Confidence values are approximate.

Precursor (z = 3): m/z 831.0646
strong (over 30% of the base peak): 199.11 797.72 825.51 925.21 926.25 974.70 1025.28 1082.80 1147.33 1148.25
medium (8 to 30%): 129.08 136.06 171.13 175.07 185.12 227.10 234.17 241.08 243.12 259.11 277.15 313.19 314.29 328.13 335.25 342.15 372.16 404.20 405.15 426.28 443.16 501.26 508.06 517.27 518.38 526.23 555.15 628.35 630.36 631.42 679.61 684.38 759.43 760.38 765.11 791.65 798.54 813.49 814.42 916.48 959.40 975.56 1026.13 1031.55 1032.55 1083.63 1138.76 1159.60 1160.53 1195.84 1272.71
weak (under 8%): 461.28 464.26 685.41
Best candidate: TPEDTVGTFADRWKFFEETSK
Confidence: high
Alternatives: -
PTMs: none | Calculated monoisotopic mass: 2490.1703 Da | Bonds covered: 10 of 20 | From protein: Protein Shroom2 (Shroom2, A2ALU4) | Position in protein: 820-840 | Order not shown by the fragments: G7-D11, R12-E17, S20-K21
Peak annotations: 129.08 = y1-H2O; 171.13 = a2; 199.11 = b2; 234.17 = y2; 328.13 = b3; 335.25 = y3; 443.16 = b4; 464.26 = y4; 501.26 = b10-H2O++; 526.23 = b5-H2O; 679.61 = y10++; 797.72 = y20+++; 925.21 = y15++; 974.70 = y16++; 1025.28 = y17++; 1082.80 = y18++; 1147.33 = y19++; 1195.84 = y20++

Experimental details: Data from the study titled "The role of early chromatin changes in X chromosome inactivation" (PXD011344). The sample originates from Mus musculus. Recorded for this sample: strain: TX1072 female embryonic stem cell line or derived clone; material: embryonic stem cell nuclear extract; extract: anti-FLAG immunoprecipitation, on-bead digest. Digestion enzyme: trypsin. Instrument and fragmentation method: Orbitrap Fusion, HCD. Fragment tolerance: 0.5 m/z.